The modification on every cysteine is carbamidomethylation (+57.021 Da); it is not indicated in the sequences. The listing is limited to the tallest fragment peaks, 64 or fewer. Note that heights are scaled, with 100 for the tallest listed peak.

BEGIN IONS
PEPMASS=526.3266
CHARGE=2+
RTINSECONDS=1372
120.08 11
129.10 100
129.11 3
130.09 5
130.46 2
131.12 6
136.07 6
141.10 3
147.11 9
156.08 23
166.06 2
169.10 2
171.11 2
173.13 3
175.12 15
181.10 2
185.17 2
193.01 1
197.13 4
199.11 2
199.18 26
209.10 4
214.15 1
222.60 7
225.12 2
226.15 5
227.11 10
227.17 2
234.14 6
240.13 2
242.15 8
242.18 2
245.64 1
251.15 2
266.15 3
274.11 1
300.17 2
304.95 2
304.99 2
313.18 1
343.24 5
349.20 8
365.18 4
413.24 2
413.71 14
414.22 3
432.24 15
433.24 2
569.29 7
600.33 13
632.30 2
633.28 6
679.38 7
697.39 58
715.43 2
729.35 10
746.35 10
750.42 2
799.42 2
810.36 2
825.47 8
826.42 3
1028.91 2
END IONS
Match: LIKPPAPTSK (99%)
Formula: C49H86N12O13
Error: -4.8 ppm
Cleavages seen: 6 of 9
Residues whose order the peaks leave open: P5-A6, P7-T8
Marked peaks: 147.11: y1; 234.14: y2; 432.24: y4; 600.33: y6; 697.39: y7; 349.20: y7^2; 825.47: y8; 413.24: y8^2; 227.17: b2; 129.10: y1-H2O; 130.09: y1-NH3; 679.38: y7-H2O; 199.18: a2; 266.15: int PPA

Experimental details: Source organism: Mus musculus. Conditions of this sample: material: male germ cells; fraction: fraction 5. Cleaved with trypsin. Data were collected with HCD fragmentation on Q Exactive HF.